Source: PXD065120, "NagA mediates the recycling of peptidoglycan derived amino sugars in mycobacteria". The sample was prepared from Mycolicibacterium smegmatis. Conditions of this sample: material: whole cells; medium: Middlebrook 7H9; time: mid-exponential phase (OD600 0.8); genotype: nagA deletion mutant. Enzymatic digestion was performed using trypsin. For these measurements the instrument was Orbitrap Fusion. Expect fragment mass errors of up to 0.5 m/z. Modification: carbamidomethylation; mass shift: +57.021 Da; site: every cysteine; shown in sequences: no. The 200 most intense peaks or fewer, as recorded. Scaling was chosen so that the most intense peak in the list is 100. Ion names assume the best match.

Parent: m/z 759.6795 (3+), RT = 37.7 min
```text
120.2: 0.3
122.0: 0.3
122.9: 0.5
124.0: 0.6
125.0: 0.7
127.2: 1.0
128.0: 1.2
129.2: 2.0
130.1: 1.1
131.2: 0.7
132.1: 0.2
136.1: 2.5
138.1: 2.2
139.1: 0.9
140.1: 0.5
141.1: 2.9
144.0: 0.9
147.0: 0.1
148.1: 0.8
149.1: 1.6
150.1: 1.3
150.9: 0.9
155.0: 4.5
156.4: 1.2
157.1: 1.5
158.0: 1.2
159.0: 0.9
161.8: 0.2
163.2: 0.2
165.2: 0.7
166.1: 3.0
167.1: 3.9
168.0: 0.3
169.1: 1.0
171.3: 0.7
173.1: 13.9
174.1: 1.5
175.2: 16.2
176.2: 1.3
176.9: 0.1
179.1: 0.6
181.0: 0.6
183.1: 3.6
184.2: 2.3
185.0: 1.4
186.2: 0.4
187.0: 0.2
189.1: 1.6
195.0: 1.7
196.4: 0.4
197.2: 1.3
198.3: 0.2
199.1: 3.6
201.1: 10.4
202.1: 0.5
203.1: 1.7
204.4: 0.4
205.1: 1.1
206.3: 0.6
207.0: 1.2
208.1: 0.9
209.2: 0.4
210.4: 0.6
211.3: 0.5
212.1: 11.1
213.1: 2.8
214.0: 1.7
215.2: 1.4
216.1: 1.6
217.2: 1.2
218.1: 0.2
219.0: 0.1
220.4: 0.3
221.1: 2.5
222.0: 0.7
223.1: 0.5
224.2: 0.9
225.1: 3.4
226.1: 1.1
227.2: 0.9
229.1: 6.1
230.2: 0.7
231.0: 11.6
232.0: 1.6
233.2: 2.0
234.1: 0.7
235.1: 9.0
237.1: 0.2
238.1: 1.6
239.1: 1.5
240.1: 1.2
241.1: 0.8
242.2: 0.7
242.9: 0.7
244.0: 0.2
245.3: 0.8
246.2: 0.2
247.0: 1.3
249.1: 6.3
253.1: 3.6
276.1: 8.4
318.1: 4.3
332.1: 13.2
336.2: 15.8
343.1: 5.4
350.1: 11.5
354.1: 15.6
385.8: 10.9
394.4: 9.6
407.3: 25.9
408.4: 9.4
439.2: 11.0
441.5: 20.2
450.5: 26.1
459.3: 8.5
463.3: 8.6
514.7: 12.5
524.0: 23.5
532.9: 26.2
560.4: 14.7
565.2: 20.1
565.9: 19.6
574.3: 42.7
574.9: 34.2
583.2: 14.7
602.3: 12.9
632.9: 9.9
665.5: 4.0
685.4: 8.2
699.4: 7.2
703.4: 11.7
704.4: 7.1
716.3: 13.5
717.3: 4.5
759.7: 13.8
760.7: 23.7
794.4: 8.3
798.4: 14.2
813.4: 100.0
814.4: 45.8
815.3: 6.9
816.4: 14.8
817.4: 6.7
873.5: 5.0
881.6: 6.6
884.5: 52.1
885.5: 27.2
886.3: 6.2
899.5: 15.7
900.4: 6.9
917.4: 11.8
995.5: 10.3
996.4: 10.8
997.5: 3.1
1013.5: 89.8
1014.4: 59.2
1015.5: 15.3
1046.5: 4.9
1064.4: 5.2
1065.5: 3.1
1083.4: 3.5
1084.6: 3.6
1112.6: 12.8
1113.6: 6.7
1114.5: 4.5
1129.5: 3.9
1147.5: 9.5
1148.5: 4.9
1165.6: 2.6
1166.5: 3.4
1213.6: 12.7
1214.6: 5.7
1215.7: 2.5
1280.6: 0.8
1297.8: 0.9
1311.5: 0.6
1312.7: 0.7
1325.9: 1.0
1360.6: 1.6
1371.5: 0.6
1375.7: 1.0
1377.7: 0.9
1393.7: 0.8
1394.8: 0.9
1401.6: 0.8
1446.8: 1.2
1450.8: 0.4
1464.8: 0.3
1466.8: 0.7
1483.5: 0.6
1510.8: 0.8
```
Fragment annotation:
m/z 136.1: imm. Y
m/z 175.2: y(1)
m/z 199.1: b(2)-H2O
m/z 276.1: y(2)
m/z 336.2: b(3)-H2O
m/z 354.1: b(3)
m/z 407.3: y(6)²⁺
m/z 439.2: y(3)
m/z 459.3: b(8)²⁺
m/z 524.0: b(9)-H2O²⁺
m/z 532.9: b(9)²⁺
m/z 574.3: b(10)-H2O²⁺
m/z 583.2: b(10)²⁺
m/z 602.3: y(4)
m/z 632.9: b(11)²⁺
m/z 685.4: b(6)-H2O
m/z 699.4: y(5)-NH3
m/z 703.4: b(6)
m/z 716.3: y(5)
m/z 717.3: y(5) M+1
m/z 798.4: b(7)-H2O
m/z 813.4: y(6)
m/z 814.4: y(6) M+1
m/z 816.4: b(7)
m/z 817.4: b(7) M+1
m/z 884.5: y(7)
m/z 885.5: y(7) M+1
m/z 899.5: b(8)-H2O
m/z 900.4: b(8)-H2O M+1
m/z 917.4: b(8)
m/z 995.5: y(8)-H2O
m/z 1013.5: y(8)
m/z 1014.4: y(8) M+1
m/z 1046.5: b(9)-H2O
m/z 1064.4: b(9)
m/z 1112.6: y(9)
m/z 1113.6: y(9) M+1
m/z 1165.6: b(10)
m/z 1213.6: y(10)
m/z 1214.6: y(10) M+1
Proposed peptides:
  ESHPHDITM(+15.99)TVEAPNYYTR, secure
Theoretical neutral mass: 2276.0168 Da; Intensity explained: 59%; Cleavages seen: 14 of 18; Protein: Inosine-5'-monophosphate dehydrogenase (guaB, I7G4D6); Position in protein: 546-564; Species: Mycolicibacterium smegmatis; Observed mass: 2276.017 Da; Residues the ladder does not order: E1-H3, P4-D6